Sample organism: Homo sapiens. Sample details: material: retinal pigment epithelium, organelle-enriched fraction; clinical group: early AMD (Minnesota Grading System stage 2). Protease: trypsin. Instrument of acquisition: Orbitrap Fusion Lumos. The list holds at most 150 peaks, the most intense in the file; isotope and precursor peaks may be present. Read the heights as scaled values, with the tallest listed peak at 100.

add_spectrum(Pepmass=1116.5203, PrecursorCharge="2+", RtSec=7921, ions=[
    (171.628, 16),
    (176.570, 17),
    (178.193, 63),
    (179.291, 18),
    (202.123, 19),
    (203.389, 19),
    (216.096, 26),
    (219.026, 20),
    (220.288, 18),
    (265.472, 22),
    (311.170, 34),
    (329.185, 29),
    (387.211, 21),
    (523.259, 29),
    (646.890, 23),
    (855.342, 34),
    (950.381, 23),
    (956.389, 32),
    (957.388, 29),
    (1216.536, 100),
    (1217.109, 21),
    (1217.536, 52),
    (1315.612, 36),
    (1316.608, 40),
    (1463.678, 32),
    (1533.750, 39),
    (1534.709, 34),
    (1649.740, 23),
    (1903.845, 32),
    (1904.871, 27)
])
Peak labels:
y5+	523.259
y8+ +GC(cam)D	855.342
y9+ +T	956.389
y11+ +FI	1216.536
y12+ +V	1315.612
y18+	1903.845
b2+ +QS	216.096
b3+ +L	329.185
b3-H2O+	311.170
y9+ M+1	957.388
y11+ M+1	1217.536
y12+ M+1	1316.608
Likeliest peptide: QSLPASN(deam)AFVFITGC(cam)DSGFGR, 35%
Neutral mass: 2231.026 Da